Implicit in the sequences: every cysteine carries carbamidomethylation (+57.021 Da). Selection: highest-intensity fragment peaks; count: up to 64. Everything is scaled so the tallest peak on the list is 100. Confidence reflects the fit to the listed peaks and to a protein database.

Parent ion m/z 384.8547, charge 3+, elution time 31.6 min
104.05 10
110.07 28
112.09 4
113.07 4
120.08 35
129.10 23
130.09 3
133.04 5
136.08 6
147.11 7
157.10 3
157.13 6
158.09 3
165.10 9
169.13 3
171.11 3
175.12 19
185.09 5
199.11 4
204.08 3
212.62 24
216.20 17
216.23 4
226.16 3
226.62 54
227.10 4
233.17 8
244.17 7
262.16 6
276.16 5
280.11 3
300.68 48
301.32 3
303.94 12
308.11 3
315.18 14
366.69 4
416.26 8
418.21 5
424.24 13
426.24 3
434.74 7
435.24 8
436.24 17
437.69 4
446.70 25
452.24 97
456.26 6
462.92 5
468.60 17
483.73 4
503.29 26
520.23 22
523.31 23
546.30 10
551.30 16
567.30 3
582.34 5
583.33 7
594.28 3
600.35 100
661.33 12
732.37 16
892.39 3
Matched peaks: y1 at 175.12 | y3 at 418.21 | y4 at 546.30 | y5 at 661.33 | y6 at 732.37 | y6^2+ at 366.69 | y7 at 892.39 | y7^2+ at 446.70 | y8^2+ at 520.23 | y1-NH3 at 158.09 | y7-H2O^2+ at 437.69 | a2 at 233.17 | R-NH3 immonium at 112.09 | F immonium at 120.08 | C(cam) immonium at 133.04
Best candidate: LFCADKNER [near certain]
Chemical formula: C48H77N15O16S
Bonds covered: 7 of 8
From protein: Protein argonaute-1 (Ago1, Q8CJG1)
Precursor neutral mass: 1151.542 Da
Residues the ladder does not order: N7-E8
Further peaks fit a co-eluting peptide: RSAHVPSLQR, 3+, precursor 384.22. Ions: b3 at 315.18 | y3 at 416.26 | b4 at 452.24 | y4 at 503.29 | b5 at 551.30 | y5 at 600.35

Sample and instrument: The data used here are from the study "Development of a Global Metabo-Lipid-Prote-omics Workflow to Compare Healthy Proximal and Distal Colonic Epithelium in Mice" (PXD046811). In terms of species, the sample is from Mus musculus. Conditions of this sample: genotype: wild type; health: healthy. The sample was digested using trypsin. Acquisition: HCD on Q Exactive HF-X.